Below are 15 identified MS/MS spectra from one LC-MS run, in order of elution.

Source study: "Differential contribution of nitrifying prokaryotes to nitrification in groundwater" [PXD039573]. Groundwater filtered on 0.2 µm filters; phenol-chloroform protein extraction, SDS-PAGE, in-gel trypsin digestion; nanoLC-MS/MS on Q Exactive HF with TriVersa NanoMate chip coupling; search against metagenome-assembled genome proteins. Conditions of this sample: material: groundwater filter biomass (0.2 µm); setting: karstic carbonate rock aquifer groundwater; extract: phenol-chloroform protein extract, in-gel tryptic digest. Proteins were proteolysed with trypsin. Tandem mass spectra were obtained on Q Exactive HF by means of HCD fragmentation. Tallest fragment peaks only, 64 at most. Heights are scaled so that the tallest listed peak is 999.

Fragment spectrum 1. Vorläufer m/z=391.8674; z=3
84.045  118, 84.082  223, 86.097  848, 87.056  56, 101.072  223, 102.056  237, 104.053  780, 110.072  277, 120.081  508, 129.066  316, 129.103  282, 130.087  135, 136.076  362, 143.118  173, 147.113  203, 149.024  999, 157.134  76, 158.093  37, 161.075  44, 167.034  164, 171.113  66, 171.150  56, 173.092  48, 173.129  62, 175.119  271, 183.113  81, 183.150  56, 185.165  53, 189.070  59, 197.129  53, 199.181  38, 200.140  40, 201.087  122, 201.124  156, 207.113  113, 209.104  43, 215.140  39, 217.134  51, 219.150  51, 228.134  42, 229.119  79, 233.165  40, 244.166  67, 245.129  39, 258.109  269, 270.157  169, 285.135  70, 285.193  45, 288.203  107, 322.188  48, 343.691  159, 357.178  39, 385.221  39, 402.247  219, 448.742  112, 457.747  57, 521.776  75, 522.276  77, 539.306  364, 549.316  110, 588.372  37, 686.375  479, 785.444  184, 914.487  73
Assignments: y1 (175.119), y2 (288.203), y3 (402.247), y4 (539.306), y4^2 (270.157), y5 (686.375), y5^2 (343.691), y6 (785.444), y7 (914.487), y7^2 (457.747), y9^2 (521.776), b2 (189.070), y1-NH3 (158.093), y3-NH3 (385.221), y4-NH3 (522.276), y7-H2O^2 (448.742), a2 (161.075), int. GA-CO (101.072), int. GA (129.066), int. AE-CO (173.092), int. NL-CO (200.140), int. AE (201.087), int. EV-CO (201.124), int. NL (228.134), int. EV (229.119), int. GAE (258.109), int. FH (285.135), int. GAEV (357.178), E-H2O immonium (84.045), L/I immonium (86.097), N immonium (87.056), E immonium (102.056), M immonium (104.053), H immonium (110.072), F immonium (120.081)
Top hit: MGAEVFHNLR (firm, 99%)
Calculated mass: 1172.5761 Da | Order not shown by the fragments: none

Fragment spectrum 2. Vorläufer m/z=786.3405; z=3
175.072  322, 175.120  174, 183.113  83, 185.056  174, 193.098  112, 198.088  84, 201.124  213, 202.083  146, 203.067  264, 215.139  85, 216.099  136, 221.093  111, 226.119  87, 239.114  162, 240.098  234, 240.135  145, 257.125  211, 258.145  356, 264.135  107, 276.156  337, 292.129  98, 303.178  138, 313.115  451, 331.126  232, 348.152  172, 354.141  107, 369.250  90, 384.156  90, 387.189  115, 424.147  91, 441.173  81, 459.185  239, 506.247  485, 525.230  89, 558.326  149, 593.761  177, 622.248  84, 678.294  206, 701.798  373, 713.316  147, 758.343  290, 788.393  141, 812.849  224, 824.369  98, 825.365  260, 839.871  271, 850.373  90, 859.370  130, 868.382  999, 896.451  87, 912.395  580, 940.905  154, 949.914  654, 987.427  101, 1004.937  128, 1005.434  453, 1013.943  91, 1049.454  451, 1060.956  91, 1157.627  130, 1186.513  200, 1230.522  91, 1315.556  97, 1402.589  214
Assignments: y2 (276.156), y4 (506.247), y6 (678.294), y7 (825.365), y8 (912.395), y9 (1049.454), y9^2 (525.230), y10 (1186.513), y10^2 (593.761), y11 (1315.556), y12 (1402.589), y12^2 (701.798), y13^2 (758.343), y14^2 (839.871), y15^2 (868.382), y16^2 (949.914), y17^2 (1013.943), b2 (203.067), b3 (331.126), b4 (459.185), b5 (622.248), y2-H2O (258.145), y3-H2O (387.189), y15-H2O^2 (859.370), y16-H2O^2 (940.905), y17-H2O^2 (1004.937), y17-NH3^2 (1005.434), b2-H2O (185.056), b3-H2O (313.115), b4-H2O (441.173), a2 (175.072), int. LS-H2O (183.113), int. YG-CO (193.098), int. SQ-H2O (198.088), int. LS (201.124), int. SQ (216.099), int. YG (221.093), int. QQ (257.125), int. QY-CO (264.135), int. QY (292.129), int. SEH (354.141), int. YGY (384.156)
Top hit: DSQQYGYLSEHHSFGDTEEK (firm, 99%)
Calculated mass: 2355.9880 Da | Order not shown by the fragments: D1-S2, G15-D16, T17-E18, E19-K20

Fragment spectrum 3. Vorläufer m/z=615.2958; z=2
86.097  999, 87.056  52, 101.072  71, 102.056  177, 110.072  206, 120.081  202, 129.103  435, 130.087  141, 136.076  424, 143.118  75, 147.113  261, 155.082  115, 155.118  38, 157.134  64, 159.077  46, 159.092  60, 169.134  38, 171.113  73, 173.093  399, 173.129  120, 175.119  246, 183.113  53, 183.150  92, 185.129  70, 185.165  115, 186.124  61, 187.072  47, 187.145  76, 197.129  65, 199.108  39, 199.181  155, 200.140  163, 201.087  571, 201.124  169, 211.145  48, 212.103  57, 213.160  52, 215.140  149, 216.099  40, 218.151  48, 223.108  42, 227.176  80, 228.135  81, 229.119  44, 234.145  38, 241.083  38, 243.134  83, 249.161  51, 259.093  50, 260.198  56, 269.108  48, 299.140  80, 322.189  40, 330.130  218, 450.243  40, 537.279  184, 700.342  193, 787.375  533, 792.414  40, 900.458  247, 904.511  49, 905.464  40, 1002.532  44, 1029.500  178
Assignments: y1 (175.119), y2 (322.189), y3 (450.243), y4 (537.279), y5 (700.342), y6 (787.375), y7 (900.458), y8 (1029.500), b2 (201.087), b3 (330.130), a2 (173.093), int. IS-CO (173.129), int. IS-H2O (183.113), int. IS (201.124), int. EI-CO (215.140), int. SQ (216.099), int. EE-H2O (241.083), int. EI (243.134), int. EE (259.093), L/I immonium (86.097), Q immonium (101.072), E immonium (102.056), F immonium (120.081), Y immonium (136.076)
Top hit: AEEISYSQFR (firm, 99%)
Calculated mass: 1228.5724 Da | Order not shown by the fragments: A1-E2

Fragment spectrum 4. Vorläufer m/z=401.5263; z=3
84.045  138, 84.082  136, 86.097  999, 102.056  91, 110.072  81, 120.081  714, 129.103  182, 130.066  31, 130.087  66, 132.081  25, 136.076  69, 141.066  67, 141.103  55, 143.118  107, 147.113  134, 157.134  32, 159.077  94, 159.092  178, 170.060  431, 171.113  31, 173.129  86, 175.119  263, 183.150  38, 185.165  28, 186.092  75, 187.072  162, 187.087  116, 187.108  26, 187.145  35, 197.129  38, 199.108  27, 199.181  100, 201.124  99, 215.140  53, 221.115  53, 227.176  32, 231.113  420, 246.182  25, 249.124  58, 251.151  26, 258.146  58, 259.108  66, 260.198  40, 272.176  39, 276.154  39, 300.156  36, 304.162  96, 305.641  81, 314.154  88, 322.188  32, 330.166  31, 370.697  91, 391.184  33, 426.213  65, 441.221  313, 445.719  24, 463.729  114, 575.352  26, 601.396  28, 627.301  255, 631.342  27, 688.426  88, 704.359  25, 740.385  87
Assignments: y1 (175.119), y2 (304.162), y3 (441.221), y3^2 (221.115), y4 (627.301), y4^2 (314.154), y5 (740.385), y5^2 (370.697), y7^2 (463.729), y4-NH3^2 (305.641), y6-H2O^2 (426.213), b2-H2O (259.108), a1 (102.056), a2 (249.124), int. GE-CO (159.077), int. GE (187.072), int. GEL (300.156), E-H2O immonium (84.045), L/I immonium (86.097), H immonium (110.072), F immonium (120.081), W immonium (159.092)
Top hit: EFGELWHER (firm, 99%)
Calculated mass: 1201.5516 Da | Order not shown by the fragments: E1-F2, G3-E4

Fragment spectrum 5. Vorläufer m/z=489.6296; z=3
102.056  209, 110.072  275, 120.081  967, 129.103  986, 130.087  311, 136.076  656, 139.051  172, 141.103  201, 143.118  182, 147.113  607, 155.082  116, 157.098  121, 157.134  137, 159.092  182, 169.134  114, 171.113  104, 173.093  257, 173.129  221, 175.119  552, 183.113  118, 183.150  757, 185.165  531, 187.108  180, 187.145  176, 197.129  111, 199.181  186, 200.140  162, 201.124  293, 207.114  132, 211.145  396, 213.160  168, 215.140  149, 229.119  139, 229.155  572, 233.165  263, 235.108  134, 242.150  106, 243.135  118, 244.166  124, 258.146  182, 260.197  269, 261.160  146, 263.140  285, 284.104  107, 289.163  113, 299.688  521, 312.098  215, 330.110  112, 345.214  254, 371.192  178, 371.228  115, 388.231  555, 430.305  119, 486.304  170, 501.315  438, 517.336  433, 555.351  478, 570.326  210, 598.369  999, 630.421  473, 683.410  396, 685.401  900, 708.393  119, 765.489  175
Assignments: y1 (175.119), y2 (289.163), y3 (388.231), y4 (501.315), y5 (598.369), y5^2 (299.688), y6 (685.401), b2 (200.140), b5 (570.326), b6 (683.410), b2-NH3 (183.113), int. LEQ (371.192), int. KLE (371.228), E immonium (102.056)
Top hit: AKLEQLVSPIVNR (firm, 99%)
Calculated mass: 1465.8617 Da | Order not shown by the fragments: A1-K2, L3-Q5

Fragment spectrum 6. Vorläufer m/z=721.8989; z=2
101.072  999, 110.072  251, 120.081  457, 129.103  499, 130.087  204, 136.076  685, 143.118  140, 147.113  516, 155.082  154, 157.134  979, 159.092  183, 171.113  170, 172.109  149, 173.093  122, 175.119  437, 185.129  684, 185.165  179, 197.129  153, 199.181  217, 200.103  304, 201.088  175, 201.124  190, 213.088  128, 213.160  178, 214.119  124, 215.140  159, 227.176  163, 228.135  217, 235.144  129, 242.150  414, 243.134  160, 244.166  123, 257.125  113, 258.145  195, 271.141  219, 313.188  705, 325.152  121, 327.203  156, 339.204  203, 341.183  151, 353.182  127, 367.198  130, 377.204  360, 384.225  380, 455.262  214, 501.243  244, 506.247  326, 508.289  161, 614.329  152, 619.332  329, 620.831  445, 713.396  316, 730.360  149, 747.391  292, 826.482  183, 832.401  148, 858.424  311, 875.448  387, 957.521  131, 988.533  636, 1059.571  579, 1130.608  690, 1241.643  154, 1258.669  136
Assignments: y1 (147.113), y3 (377.204), y4 (506.247), y5 (619.332), y6 (747.391), y7 (875.448), y8 (988.533), y9 (1059.571), y10 (1130.608), y11 (1258.669), b2 (185.129), b3 (313.188), b4 (384.225), b5 (455.262), y1-H2O (129.103), y1-NH3 (130.087), y2-H2O (258.145), y6-NH3 (730.360), y7-NH3 (858.424), y11-NH3 (1241.643), y11-H2O^2 (620.831), b4-NH3 (367.198), a2 (157.134), int. QA-CO (172.109), int. QA (200.103), int. LE-CO (215.140), int. LQ (242.150), int. LE (243.134), int. QQ (257.125), int. QAA (271.141), Q immonium (101.072)
Top hit: ALQAALQQLETEK (firm, 99%)
Calculated mass: 1441.7777 Da | Order not shown by the fragments: A1-L2, T11-E12

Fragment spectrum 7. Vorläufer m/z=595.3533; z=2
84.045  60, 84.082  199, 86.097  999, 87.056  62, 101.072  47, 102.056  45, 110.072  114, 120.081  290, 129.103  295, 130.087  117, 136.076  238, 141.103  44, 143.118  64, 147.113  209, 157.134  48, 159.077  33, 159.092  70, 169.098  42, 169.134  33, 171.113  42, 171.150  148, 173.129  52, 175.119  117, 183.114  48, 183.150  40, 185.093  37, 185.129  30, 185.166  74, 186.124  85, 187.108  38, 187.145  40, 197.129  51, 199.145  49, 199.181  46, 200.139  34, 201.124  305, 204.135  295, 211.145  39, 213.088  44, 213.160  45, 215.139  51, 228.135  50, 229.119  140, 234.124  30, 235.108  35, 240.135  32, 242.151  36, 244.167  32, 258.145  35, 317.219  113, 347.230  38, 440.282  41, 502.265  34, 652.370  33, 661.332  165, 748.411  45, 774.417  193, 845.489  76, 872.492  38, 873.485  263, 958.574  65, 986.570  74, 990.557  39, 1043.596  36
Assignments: y1 (147.113), y2 (204.135), y3 (317.219), b5 (661.332), b6 (774.417), b7 (873.485), b8 (986.570), b9 (1043.596), y1-H2O (129.103), y1-NH3 (130.087), y2-H2O (186.124), y2-NH3 (187.108), a7 (845.489), a8 (958.574), int. IG-CO (143.118), int. IG (171.113), int. IV-CO (185.166), int. DI-CO (201.124), int. IV (213.160), int. DI (229.119), E-H2O immonium (84.045), K-NH3 immonium (84.082), L/I immonium (86.097), E immonium (102.056), F immonium (120.081)
Top hit: IRFEDIVIGK (firm, 98%)
Calculated mass: 1188.6867 Da | Order not shown by the fragments: I1-D5

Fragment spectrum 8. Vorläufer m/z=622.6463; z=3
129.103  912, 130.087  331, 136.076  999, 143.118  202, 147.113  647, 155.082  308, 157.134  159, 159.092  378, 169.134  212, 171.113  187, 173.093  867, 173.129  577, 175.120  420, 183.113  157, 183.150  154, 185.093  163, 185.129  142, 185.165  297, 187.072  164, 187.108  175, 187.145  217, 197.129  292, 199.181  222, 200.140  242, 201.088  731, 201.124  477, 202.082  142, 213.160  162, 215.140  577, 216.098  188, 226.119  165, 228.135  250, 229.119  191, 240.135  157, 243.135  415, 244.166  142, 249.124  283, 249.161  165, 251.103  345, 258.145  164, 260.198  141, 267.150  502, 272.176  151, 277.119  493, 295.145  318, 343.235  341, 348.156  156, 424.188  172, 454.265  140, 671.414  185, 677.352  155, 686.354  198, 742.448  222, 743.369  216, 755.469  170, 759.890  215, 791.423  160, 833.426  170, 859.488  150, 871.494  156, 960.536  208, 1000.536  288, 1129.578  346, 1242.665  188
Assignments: y1 (147.113), y3 (343.235), y6 (671.414), y7 (742.448), y8 (871.494), y9 (1000.536), y10 (1129.578), y11 (1242.665), y12^2 (686.354), y13^2 (759.890), y14^2 (833.426), b2 (201.088), b3 (348.156), y1-H2O (129.103), y1-NH3 (130.087), y4-H2O (454.265), y12-H2O^2 (677.352), a2 (173.093), int. EFF (424.188)
Top hit: AEFFELEEEAAKEPVK (firm, 99%)
Calculated mass: 1864.9095 Da | Order not shown by the fragments: A1-E2, A11-E13, P14-V15

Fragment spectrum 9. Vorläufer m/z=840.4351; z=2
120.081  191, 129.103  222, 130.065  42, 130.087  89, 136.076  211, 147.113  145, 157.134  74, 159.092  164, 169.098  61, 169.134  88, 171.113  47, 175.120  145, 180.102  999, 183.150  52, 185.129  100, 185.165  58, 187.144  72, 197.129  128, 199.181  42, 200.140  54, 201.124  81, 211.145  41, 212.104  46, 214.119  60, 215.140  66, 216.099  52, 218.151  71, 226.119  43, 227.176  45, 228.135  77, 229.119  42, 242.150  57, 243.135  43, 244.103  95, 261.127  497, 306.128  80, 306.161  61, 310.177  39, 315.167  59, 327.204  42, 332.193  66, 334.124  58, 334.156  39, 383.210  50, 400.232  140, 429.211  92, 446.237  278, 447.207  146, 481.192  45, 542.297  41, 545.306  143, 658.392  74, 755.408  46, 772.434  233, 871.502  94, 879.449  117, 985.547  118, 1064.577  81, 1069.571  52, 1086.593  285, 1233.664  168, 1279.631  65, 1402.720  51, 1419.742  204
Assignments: y1 (147.113), y2 (218.151), y3 (332.193), y4 (446.237), y5 (545.306), y6 (658.392), y7 (772.434), y8 (871.502), y9 (985.547), y10 (1086.593), y11 (1233.664), y12 (1419.742), b2 (261.127), b3 (447.207), y1-H2O (129.103), y1-NH3 (130.087), y2-H2O (200.140), y2-NH3 (201.124), y3-NH3 (315.167), y4-NH3 (429.211), y7-NH3 (755.408), y10-NH3 (1069.571), y12-NH3 (1402.720), b2-CH4SO (197.129), b3-CH4SO (383.210), int. NV (214.119), int. TN (216.099), int. NL (228.135), int. M[Oxidation]W-CO (306.128), int. WF-CO (306.161), int. VNL (327.204), int. M[Oxidation]W (334.124), int. WF (334.156), int. M[Oxidation]WF (481.192), F immonium (120.081), W immonium (159.092)
Top hit: IM[Oxidation]WFTNVNLVNNAK (firm, 99%)
Calculated mass: 1678.8501 Da | Order not shown by the fragments: I1-M2

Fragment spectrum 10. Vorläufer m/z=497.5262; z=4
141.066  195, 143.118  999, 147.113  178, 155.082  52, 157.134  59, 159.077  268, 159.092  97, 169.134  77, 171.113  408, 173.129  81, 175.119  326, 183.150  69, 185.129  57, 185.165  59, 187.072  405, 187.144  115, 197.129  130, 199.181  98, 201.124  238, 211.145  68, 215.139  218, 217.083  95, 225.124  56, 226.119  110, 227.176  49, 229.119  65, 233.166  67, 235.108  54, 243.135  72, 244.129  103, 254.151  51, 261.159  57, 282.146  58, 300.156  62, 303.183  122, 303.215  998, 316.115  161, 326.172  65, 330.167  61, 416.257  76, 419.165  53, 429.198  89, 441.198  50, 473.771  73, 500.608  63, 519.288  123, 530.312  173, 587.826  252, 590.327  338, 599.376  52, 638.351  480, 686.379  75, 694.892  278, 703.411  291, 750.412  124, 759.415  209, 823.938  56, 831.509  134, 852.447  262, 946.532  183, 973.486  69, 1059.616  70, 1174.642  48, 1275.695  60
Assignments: y1 (175.119), y2 (303.215), y4 (519.288), y5 (590.327), y6 (703.411), y7 (831.509), y7^2 (416.257), y8 (946.532), y8^2 (473.771), y9 (1059.616), y9^2 (530.312), y10 (1174.642), y10^2 (587.826), y11 (1275.695), y11^2 (638.351), y12^2 (694.892), y13^2 (759.415), y14^2 (823.938), y15^2 (852.447), b2 (171.113), y6-NH3 (686.379), y13-H2O^2 (750.412), a2 (143.118), int. LA-CO (157.134), int. GE-CO (159.077), int. LA (185.129), int. GE (187.072), int. LT-CO (187.144), int. LT-H2O (197.129), int. LL-CO (199.181), int. DI-CO (201.124), int. LT (215.139), int. TD (217.083), int. EL-H2O (225.124), int. LL (227.176), int. DI (229.119), int. EL (243.135), int. DK (244.129), int. LGE-H2O (282.146), int. LGE (300.156), int. GEE (316.115), int. LTD (330.167), int. LGEE (429.198)
Top hit: GLLGEELTDIDKLATDKR (firm, 99%)
Calculated mass: 1986.0633 Da | Order not shown by the fragments: G1-L2, T15-D16

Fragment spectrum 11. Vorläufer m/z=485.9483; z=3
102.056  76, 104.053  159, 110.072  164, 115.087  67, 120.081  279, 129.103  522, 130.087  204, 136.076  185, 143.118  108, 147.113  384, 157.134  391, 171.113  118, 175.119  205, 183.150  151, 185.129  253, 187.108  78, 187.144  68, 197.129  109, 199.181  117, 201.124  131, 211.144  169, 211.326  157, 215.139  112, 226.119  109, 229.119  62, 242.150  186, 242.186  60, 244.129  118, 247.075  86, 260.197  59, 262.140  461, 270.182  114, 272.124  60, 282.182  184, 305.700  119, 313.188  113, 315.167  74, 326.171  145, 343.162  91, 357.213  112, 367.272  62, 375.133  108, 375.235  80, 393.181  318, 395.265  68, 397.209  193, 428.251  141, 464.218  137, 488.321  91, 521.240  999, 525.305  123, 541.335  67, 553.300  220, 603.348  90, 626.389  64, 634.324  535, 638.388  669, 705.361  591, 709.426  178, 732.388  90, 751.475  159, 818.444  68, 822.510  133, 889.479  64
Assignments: y1 (147.113), y2 (262.140), y3 (393.181), y4 (464.218), y5 (521.240), y6 (634.324), y7 (705.361), y8 (818.444), y9 (889.479), b2 (242.186), b3 (357.213), b6 (638.388), b7 (751.475), b8 (822.510), y1-H2O (129.103), y1-NH3 (130.087), y2-H2O (244.129), int. LG-CO (143.118), int. LA-CO (157.134), int. LG (171.113), int. PL-CO (183.150), int. LA (185.129), int. PL (211.144), int. ALG (242.150), int. MD (247.075), int. PLA (282.182), int. ALGA (313.188), int. DPL (326.171), int. GAMD (375.133), int. PLAI (395.265), int. DPLA (397.209), M immonium (104.053)
Top hit: IKDPLAIALGAMDK (firm, 99%)
Calculated mass: 1454.8167 Da | Order not shown by the fragments: I1-K2, P4-L5

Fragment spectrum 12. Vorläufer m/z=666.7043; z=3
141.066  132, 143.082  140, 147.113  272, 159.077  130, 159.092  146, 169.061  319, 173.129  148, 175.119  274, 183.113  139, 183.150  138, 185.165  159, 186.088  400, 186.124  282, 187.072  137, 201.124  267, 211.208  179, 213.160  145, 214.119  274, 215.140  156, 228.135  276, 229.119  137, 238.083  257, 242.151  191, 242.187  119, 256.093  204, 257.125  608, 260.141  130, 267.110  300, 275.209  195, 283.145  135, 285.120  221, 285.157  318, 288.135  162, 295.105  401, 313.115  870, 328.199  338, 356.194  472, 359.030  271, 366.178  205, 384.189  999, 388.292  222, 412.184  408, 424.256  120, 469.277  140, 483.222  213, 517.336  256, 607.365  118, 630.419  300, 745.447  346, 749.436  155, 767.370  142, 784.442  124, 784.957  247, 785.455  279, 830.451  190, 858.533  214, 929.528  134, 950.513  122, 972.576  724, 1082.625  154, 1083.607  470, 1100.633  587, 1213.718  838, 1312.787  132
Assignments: y1 (147.113), y2 (275.209), y3 (388.292), y4 (517.336), y5 (630.419), y6 (745.447), y7 (858.533), y8 (972.576), y9 (1100.633), y10 (1213.718), y10^2 (607.365), y11 (1312.787), y13^2 (749.436), y14^2 (784.957), b2 (187.072), y9-H2O (1082.625), y9-NH3 (1083.607), b2-H2O (169.061), b3-H2O (256.093), b4-H2O (313.115), b5-H2O (412.184), b6-H2O (483.222), b9-H2O (767.370), a2 (159.077), int. AA (143.082), int. VL-CO (185.165), int. AN (186.088), int. NV-CO (186.124), int. LD-CO (201.124), int. VL (213.160), int. NV (214.119), int. NL (228.135), int. LD (229.119), int. LQ (242.151), int. LK (242.187), int. AAN (257.125), int. ANV (285.157), int. LQN (356.194), int. LQNL (469.277), y14^2+i (785.455)
Top hit: EGSGVAANVLQNLDIELKK (firm, 99%)
Calculated mass: 1997.0793 Da | Order not shown by the fragments: E1-G2, S3-V5, A7-N8

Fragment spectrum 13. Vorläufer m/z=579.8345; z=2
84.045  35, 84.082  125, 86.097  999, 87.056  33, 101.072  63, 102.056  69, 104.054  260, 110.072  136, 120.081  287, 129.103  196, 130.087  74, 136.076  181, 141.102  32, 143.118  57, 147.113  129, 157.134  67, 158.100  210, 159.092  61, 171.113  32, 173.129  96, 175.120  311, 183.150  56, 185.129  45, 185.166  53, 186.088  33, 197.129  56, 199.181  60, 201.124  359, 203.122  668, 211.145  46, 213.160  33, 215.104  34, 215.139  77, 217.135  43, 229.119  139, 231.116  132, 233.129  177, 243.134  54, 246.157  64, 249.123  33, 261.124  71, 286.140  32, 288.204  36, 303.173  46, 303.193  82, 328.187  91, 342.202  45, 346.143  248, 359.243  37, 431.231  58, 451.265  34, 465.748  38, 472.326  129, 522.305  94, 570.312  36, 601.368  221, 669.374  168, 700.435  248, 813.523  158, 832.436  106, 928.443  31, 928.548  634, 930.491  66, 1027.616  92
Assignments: y1 (175.120), y2 (246.157), y3 (359.243), y4 (472.326), y5 (601.368), y6 (700.435), y7 (813.523), y8 (928.548), y9 (1027.616), b2 (231.116), b3 (346.143), a2 (203.122), int. IA-CO (157.134), int. IA (185.129), int. LV-CO (185.166), int. DL-CO (201.124), int. LV (213.160), int. VD (215.104), int. EL-CO (215.139), int. DL (229.119), int. EL (243.134), int. VDL (328.187), int. LVE (342.202), E-H2O immonium (84.045), L/I immonium (86.097), E immonium (102.056), M immonium (104.054)
Top hit: MVDLVELIAR (firm, 99%)
Calculated mass: 1157.6478 Da | Order not shown by the fragments: none

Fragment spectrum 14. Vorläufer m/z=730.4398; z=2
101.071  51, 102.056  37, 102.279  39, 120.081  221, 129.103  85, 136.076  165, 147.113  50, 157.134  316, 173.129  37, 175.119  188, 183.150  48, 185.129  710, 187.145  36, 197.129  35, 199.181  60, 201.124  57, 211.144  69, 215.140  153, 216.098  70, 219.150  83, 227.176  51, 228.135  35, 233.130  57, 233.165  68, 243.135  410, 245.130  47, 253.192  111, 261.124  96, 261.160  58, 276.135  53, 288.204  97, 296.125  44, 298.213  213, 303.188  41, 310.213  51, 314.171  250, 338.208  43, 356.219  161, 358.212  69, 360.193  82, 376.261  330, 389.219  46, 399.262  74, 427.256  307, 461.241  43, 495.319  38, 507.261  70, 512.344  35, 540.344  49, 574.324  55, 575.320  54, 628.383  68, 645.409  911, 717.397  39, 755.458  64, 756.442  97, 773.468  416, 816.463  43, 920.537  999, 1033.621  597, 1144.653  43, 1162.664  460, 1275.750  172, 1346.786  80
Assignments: y1 (175.119), y2 (288.204), y5 (645.409), y6 (773.468), y7 (920.537), y8 (1033.621), y9 (1162.664), y10 (1275.750), y11 (1346.786), b2 (185.129), b3 (298.213), b4 (427.256), b5 (540.344), y5-NH3 (628.383), y6-NH3 (756.442), y9-H2O (1144.653), a2 (157.134), a4 (399.262), a5 (512.344), int. II-CO (199.181), int. LE-CO (215.140), int. II (227.176), int. LF-CO (233.165), int. LE (243.135), int. PF (245.130), int. LF (261.160), int. FQ (276.135), int. ALE (314.171), int. LEL-H2O (338.208), int. LEL (356.219), int. PFI (358.212), int. LFQ (389.219), Q immonium (101.071), E immonium (102.056), F immonium (120.081)
Top hit: IALELFQPFIIR (firm, 99%)
Calculated mass: 1458.8599 Da | Order not shown by the fragments: P8-I10

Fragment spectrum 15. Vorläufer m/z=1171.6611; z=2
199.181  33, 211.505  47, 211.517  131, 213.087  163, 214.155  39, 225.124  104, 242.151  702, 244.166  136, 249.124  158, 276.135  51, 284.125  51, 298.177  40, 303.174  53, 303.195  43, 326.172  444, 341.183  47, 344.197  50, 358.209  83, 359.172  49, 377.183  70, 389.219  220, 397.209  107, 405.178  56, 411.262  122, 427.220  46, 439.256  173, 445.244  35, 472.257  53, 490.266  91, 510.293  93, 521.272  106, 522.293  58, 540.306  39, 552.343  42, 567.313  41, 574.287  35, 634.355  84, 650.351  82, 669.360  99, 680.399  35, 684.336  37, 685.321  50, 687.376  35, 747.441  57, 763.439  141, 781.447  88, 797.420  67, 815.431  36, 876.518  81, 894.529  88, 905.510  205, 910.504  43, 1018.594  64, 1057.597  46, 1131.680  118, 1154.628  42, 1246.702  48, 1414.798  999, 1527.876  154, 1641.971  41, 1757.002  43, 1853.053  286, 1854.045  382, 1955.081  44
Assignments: y2 (244.166), y3 (358.209), y4 (521.272), y5 (634.355), y6 (747.441), y8 (905.510), y9 (1018.594), y10 (1131.680), y11 (1246.702), y13 (1414.798), y14 (1527.876), y17 (1853.053), b2 (242.151), b3 (389.219), b4 (490.266), b7 (815.431), y3-NH3 (341.183), b2-NH3 (225.124), b4-H2O (472.257), b6-H2O (684.336), b6-NH3 (685.321), b7-H2O (797.420), b8-H2O (910.504), a2 (214.155), int. PD (213.087), int. FT (249.124), int. QF (276.135), int. PAD (284.125), int. PDL (326.172), int. QFT-H2O (359.172), int. QFT (377.183), int. LPAD (397.209), int. TPDL (427.220), int. PDLL (439.256), int. PADLI (510.293), int. PADLIG (567.313), y17+i (1854.045)
Top hit: IQFTPDLLPADLIGTLIYNPK (firm, 99%)
Calculated mass: 2341.2933 Da | Order not shown by the fragments: I1-Q2, P5-L7, P9-A10, G14-T15, P20-K21